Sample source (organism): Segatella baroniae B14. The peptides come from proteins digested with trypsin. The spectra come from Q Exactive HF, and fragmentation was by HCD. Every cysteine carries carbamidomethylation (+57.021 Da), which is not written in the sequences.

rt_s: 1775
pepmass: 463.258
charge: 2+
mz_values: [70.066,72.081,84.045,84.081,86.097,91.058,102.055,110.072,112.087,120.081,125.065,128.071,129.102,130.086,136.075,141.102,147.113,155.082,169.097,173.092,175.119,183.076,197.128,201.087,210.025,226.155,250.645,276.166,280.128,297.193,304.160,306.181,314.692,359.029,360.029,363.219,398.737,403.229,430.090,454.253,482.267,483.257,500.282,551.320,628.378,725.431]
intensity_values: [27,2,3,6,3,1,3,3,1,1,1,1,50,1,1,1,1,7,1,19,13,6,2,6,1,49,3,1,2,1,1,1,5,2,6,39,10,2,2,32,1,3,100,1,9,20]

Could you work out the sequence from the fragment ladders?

Neutral mass 924.501 Da (precursor m/z 463.258, 2+).

y series, read from the C-terminus, beginning at water plus a proton (19.018):
y1 175.119: +156.101 = R
y2 304.160: +129.041 = E
y3 403.229: +99.069 = V
y4 500.282: +97.053 = P
y5 628.378: +128.096 = K
y6 725.431: +97.053 = P
MH+ exceeds the last y ion by 200.08, corresponding to a gap that could be A + E

These steps get as far as <gap 200.08>PKPVER, leaving the gaps open.

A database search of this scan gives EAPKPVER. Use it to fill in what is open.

- EA: calculated 200.080, observed 200.08
The peptide's calculated mass is 924.503 Da.

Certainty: confident
Fragment ions: 500.282: y4, 226.155: int(PK), 363.219: y6(2+), 454.253: parent-18(2+), 70.066: Imm-P, 725.431: y6, 173.092: a2, 175.119: y1, 398.737: y7(2+), 628.378: y5, 84.081: Imm-K-17, 183.076: b2-18, 201.087: b2, 314.692: y5(2+), 250.645: y4(2+), 84.045: Imm-E-18, 102.055: a1, 483.257: y4-17, 403.229: y3, 72.081: Imm-V, 280.128: b3-18, 197.128: int(PV), 304.160: y2, 551.320: int(PKPVE), 297.193: int(APK), 306.181: y5-17(2+), 112.087: Imm-R-17, 169.097: int(AP), 482.267: y4-18, 141.102: int(AP-28)